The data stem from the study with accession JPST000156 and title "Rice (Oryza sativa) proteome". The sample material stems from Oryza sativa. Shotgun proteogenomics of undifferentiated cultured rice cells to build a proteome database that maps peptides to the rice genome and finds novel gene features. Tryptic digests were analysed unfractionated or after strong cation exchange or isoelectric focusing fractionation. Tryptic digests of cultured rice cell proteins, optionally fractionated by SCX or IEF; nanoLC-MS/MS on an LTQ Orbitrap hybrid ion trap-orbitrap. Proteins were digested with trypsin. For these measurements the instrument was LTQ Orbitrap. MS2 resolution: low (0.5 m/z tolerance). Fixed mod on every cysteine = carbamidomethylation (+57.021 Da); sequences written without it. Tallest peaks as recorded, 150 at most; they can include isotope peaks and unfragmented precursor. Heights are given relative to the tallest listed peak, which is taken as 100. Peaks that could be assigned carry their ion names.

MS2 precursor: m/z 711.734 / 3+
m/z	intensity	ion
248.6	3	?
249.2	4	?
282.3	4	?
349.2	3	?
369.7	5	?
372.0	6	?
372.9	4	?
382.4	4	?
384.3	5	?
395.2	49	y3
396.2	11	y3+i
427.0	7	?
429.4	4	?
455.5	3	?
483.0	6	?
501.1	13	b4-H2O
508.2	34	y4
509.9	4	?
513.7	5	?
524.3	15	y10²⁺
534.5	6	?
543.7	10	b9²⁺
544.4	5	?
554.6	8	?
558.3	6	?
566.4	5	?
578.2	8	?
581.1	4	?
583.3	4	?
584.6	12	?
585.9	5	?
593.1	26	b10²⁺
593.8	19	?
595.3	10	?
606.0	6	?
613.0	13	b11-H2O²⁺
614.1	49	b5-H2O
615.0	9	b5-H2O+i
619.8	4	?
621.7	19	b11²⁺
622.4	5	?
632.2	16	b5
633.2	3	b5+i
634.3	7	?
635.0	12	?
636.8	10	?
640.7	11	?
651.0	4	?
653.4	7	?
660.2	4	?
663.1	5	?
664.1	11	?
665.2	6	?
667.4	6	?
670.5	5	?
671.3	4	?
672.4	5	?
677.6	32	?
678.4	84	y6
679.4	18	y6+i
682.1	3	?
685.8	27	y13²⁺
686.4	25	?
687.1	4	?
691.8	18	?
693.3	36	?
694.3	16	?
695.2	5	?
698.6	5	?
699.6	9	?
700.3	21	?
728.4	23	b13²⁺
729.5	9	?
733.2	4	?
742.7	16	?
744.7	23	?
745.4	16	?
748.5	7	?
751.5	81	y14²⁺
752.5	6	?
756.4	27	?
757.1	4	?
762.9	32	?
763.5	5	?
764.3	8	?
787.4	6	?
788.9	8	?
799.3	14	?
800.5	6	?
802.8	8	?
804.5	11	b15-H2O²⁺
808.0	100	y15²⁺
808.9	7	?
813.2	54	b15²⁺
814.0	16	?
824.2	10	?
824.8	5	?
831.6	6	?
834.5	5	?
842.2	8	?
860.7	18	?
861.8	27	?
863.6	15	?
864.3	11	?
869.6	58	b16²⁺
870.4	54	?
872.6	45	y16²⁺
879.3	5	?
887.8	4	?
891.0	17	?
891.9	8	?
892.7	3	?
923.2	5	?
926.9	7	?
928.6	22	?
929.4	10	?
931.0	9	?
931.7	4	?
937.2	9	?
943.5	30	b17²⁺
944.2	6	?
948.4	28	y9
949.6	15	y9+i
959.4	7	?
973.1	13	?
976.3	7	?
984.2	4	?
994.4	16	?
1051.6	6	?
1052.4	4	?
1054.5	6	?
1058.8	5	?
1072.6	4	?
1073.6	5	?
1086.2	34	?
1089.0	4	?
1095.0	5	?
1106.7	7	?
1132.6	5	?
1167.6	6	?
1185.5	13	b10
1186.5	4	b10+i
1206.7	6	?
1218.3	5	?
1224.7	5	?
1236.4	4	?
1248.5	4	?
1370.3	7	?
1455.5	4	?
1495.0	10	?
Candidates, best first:
  EFLELMPLLVGNVGLIFTK (99%)
Mods: none
Chemical formula: C102H165N21O26S
Theoretical neutral mass: 2132.1955 Da
Cleavages seen: 11 of 18
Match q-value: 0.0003
Stretches of unproven order: E1-L3, P7-L9, N12-V13, G14-L15, T18-K19